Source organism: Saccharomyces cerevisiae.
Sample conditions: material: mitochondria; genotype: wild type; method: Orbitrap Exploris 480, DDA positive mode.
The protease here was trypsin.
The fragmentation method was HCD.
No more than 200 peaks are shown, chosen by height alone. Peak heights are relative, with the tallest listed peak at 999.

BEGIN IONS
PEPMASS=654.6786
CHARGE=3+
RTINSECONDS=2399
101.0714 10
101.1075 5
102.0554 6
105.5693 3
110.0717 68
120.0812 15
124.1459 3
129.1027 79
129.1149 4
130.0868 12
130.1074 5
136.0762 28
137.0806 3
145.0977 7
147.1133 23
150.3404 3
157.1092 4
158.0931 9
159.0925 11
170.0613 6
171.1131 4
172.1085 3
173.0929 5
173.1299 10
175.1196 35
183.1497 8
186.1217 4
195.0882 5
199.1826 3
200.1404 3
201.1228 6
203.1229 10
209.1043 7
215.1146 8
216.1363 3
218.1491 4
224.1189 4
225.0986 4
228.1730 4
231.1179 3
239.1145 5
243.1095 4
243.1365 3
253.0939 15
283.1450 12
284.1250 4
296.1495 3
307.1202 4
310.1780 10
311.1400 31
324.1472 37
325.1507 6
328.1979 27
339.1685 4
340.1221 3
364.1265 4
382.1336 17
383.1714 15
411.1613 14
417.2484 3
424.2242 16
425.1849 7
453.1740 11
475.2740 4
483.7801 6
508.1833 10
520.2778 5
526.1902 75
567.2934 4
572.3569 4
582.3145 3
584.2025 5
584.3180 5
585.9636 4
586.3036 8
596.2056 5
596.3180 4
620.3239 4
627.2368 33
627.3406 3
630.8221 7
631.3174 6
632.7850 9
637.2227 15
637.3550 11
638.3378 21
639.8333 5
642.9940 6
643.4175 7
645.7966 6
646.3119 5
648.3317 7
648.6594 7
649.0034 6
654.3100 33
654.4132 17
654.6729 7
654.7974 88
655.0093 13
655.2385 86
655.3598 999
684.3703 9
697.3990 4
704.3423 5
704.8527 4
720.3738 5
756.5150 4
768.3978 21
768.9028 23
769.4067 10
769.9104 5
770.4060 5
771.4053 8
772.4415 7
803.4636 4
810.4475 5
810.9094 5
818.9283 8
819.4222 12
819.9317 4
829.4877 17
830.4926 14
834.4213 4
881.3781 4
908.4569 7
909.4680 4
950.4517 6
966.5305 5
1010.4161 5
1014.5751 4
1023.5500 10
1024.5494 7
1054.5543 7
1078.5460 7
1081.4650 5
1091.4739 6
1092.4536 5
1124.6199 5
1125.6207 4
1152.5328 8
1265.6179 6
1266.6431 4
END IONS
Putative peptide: KVNQNLLEDHSFINYK [99%]
PTMs: none | Elemental formula: C88H136N24O27 | Calculated mass: 1961.0007 Da | Precursor mass error: +6.8 ppm | Bond coverage: 11 of 15 | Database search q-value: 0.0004 | Source protein: Aconitate hydratase, mitochondrial (ACO1, P19414) | Position in protein: 27-42 | Taxon: Saccharomyces cerevisiae | Cleavage: one end was not made by the enzyme
Fragment matches:
y1 +K: 147.11
y2 +Y: 310.18
y3 +N: 424.22
y5 +FI: 684.37
y6 +S: 771.41
y7 +H: 908.46
y9 +ED: 1152.53
y10 +L: 1265.62
y13²⁺ +QNL: 810.91
b2 +KV: 228.17
b5 +NQN: 584.32
b6 +L: 697.40
b9 +LED: 1054.55
b10²⁺ +H: 596.32
b11²⁺ +S: 639.83
y1-H2O: 129.10
y1-NH3: 130.09
y4-NH3: 520.28
b5-NH3: 567.29
b11-H2O²⁺: 630.82
b12-H2O²⁺: 704.34
b12-NH3²⁺: 704.85
a1: 101.11
prec-NH3³⁺: 649.00
prec³⁺: 654.67
internal-EDH-H2O: 364.13
internal-EDH: 382.13
immonium Q: 101.07
immonium E: 102.06
immonium H: 110.07
immonium F: 120.08
immonium Y: 136.08
y1-H2O 13C: 130.11
immonium Y 13C: 137.08
prec³⁺ 13C: 655.01
y7 13C: 909.47